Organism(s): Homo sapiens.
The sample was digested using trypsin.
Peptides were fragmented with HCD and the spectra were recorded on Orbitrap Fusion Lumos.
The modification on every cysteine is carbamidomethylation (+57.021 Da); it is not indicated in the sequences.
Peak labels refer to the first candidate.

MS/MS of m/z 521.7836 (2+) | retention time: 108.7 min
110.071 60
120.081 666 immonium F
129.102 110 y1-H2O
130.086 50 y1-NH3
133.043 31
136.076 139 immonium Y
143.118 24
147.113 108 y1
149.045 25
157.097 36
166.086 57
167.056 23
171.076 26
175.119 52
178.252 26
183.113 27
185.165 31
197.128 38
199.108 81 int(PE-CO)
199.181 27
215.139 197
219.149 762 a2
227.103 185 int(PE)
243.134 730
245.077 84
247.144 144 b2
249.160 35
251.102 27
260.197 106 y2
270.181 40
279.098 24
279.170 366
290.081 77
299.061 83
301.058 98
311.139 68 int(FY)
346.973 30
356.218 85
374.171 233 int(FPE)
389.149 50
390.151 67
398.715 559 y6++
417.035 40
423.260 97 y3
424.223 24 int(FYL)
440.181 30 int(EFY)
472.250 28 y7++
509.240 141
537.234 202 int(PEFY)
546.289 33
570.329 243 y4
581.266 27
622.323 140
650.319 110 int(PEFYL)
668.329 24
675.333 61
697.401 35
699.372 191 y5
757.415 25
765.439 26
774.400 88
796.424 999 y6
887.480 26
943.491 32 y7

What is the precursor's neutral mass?
Neutral mass: 1041.553 Da; formula: (m/z − 1.00728) × 2.

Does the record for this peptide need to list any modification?
No modifications to list.

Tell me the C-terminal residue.
That is lysine (K).

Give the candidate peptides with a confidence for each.
VFPEFYLK
Reliability: 99%

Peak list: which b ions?
b2.